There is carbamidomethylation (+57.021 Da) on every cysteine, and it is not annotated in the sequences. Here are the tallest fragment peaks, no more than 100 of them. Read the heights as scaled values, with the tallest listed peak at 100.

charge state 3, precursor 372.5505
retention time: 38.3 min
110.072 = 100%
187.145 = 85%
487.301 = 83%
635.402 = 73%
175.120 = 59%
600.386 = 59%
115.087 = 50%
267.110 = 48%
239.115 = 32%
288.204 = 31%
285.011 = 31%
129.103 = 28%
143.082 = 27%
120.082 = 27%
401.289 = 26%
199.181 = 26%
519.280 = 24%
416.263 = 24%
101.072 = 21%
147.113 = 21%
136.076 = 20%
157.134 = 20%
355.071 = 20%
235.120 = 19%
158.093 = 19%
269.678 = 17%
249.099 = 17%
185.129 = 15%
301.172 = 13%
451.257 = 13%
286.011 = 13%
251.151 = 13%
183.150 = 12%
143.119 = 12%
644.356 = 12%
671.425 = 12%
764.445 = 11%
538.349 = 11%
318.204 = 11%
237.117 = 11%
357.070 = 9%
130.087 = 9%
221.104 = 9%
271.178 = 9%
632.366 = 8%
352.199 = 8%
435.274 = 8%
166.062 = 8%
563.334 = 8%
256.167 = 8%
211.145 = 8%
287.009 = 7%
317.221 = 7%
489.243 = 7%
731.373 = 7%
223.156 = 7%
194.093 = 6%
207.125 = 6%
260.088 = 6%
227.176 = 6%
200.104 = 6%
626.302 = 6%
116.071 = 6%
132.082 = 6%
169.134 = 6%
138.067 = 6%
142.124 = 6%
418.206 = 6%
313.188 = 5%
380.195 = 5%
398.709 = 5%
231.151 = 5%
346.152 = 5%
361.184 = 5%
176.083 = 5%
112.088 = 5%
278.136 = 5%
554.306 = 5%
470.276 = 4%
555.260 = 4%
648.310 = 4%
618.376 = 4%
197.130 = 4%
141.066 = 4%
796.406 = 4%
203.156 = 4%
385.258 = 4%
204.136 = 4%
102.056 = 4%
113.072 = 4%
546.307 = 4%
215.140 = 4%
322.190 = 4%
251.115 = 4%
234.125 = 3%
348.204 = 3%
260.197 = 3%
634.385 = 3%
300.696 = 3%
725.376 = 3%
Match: TLHEPHILR - 99%
Formula: C50H82N16O13
Explained intensity: 34%
Bond coverage: 7 of 8
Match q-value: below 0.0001
From protein: Acetyl-CoA hydrolase (ACH1, P83773)
Residues: 492-500
Species: Candida albicans
Observed mass: 1114.630 Da
Ion assignments: 102.056 -> Imm-E; 110.072 -> Imm-H; 112.088 -> Imm-R-NH3; 158.093 -> y1-NH3; 175.120 -> y1; 187.145 -> a2; 197.130 -> b2-H2O; 215.140 -> b2; 269.678 -> y4++; 271.178 -> y2-NH3; 288.204 -> y2; 301.172 -> y7+++; 318.204 -> y5++; 348.204 -> PHI internal; 352.199 -> b3; 380.195 -> LHE internal; 401.289 -> y3; 451.257 -> y7++; 538.349 -> y4; 618.376 -> y5-NH3; 635.402 -> y5; 764.445 -> y6

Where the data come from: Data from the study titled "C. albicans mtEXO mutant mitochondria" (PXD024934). The sample comes from Candida albicans. Experimental condition: material: isolated mitochondria; extract: FASP trypsin digest. Proteins were proteolysed with trypsin. For these measurements the instrument was LTQ Orbitrap Elite and fragmentation was done by HCD.